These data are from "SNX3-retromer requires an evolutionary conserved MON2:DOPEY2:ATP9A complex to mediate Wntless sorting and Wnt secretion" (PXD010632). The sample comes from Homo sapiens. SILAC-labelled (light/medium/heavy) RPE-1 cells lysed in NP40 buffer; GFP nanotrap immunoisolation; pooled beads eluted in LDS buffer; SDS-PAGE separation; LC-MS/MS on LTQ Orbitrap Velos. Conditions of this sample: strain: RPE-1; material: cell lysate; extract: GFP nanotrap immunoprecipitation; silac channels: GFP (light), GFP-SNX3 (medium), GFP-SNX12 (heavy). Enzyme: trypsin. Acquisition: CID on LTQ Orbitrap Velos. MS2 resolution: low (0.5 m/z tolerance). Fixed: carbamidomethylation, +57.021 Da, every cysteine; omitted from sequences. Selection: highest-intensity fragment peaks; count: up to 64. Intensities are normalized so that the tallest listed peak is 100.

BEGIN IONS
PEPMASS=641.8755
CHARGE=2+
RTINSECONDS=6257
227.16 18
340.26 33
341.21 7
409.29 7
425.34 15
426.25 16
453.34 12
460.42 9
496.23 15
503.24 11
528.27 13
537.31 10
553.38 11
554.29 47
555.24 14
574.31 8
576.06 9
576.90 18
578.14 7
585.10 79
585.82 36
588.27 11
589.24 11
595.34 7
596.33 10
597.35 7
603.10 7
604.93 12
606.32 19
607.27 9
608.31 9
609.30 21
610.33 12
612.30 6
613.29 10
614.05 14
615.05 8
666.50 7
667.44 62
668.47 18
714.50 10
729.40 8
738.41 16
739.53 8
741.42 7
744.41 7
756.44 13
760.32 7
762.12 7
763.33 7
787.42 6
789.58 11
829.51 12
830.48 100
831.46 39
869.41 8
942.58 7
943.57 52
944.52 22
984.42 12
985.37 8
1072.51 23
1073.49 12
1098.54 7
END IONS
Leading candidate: LPEIYIQLQR[Label:13C(6)15N(4)] [firm, 99%]
Elemental formula: C53[13C]6H97N11[15N]4O16
Precursor mass error: +3.4 ppm
Intensity explained: 55%
Bond coverage: 8 of 9
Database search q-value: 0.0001
From protein: EH domain-containing protein 4 (EHD4, Q9H223)
Position in protein: 338-347
Protein's organism: Homo sapiens
Precursor neutral mass: 1281.736 Da
Peak identities: 426.25 = y3 | 554.29 = y4 | 667.44 = y5 | 830.48 = y6 | 943.57 = y7 | 1072.51 = y8 | 585.10 = y9(2+) | 340.26 = b3 | 453.34 = b4 | 729.40 = b6 | 1098.54 = b9 | 409.29 = y3-NH3 | 425.34 = a4 | 829.51 = a7 | 942.58 = a8 | 555.24 = y4 isotope | 668.47 = y5 isotope | 831.46 = y6 isotope | 944.52 = y7 isotope | 1073.49 = y8 isotope